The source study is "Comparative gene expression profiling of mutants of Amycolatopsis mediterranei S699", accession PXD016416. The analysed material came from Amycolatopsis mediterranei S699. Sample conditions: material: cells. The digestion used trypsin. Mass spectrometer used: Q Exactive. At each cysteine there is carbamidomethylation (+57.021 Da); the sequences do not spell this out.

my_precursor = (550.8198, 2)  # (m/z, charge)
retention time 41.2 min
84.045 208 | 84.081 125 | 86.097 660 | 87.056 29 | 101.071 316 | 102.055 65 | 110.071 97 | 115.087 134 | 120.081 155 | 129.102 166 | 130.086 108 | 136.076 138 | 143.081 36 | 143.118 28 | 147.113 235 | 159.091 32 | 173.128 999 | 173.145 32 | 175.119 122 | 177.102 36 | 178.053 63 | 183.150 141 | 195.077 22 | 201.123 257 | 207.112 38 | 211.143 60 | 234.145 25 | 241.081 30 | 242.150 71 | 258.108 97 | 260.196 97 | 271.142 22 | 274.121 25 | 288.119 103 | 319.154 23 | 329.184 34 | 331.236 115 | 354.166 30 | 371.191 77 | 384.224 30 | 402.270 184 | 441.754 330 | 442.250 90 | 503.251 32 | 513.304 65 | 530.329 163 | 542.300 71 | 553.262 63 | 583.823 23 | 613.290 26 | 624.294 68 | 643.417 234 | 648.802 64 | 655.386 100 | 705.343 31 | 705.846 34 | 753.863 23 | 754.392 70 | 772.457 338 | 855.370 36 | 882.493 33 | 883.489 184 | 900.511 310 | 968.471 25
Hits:
1. SLQELQAALK (confident)
Chemical formula: C48H85N13O16 | Monoisotopic mass: 1099.6237 Da | Precursor mass error: +1.2 ppm | Explained intensity: 76% | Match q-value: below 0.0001 | From protein: Carbamoyl phosphate synthase large chain (carB, A0A9R0NVB2) | Species: Amycolatopsis mediterranei | Observed mass: 1099.625 Da | Residues whose order the peaks leave open: S1-L2
Assigned peaks:
y1+ 147.11
y2+ 260.20
y3+ 331.24
y4+ 402.27
y5+ 530.33
y6+ 643.42
y7+ 772.46
y8+ 900.51
b2+ 201.12
b3+ 329.18
y1-H2O+ 129.10
y1-NH3+ 130.09
y5-NH3+ 513.30
y8-NH3+ 883.49
y8-H2O++ 441.75
y8-NH3++ 442.25
a2+ 173.13
precursor-NH3++ 542.30
internal AA-CO 115.09
internal AA 143.08
internal LQ 242.15
internal QE 258.11
internal QAA 271.14
internal LQE 371.19
internal LQAA 384.22
imm E-H2O 84.05
imm K-NH3 84.08
imm L/I 86.10
imm Q 101.07
imm E 102.06